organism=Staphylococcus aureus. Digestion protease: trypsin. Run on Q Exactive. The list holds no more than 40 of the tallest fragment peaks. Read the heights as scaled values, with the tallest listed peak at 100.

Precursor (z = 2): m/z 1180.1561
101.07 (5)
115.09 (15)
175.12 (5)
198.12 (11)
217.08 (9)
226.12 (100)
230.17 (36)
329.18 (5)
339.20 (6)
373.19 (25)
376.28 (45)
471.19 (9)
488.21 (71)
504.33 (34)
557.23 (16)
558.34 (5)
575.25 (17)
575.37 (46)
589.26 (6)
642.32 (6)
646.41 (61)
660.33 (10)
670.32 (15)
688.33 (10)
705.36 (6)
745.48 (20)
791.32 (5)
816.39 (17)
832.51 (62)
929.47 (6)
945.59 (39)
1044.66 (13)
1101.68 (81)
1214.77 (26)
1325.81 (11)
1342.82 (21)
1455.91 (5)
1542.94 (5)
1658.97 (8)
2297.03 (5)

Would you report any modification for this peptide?
Yes, list a TMT 6/10/11-plex tag on K20.

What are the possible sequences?
1. TDIPQFDSIQIGVISVAAQK(tmt): confident

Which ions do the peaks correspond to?
  226.12 int PQ
  1101.68 y9
  488.21 int PQFD
  832.51 y6
  646.41 y4
  575.37 y3
  376.28 y1
  945.59 y7
  230.17 whole tag
  504.33 y2
  1214.77 y10
  373.19 int PQF
  1342.82 y11
  745.48 y5
  575.25 int PQFDS
  1044.66 y8
  198.12 int PQ-CO
  1325.81 y11-NH3
  688.33 int PQFDSI
  217.08 b2
  339.20 int IPQ
  101.07 immonium Q
  1542.94 y13
  558.34 y3-NH3
  329.18 int SIQ
  1455.91 y12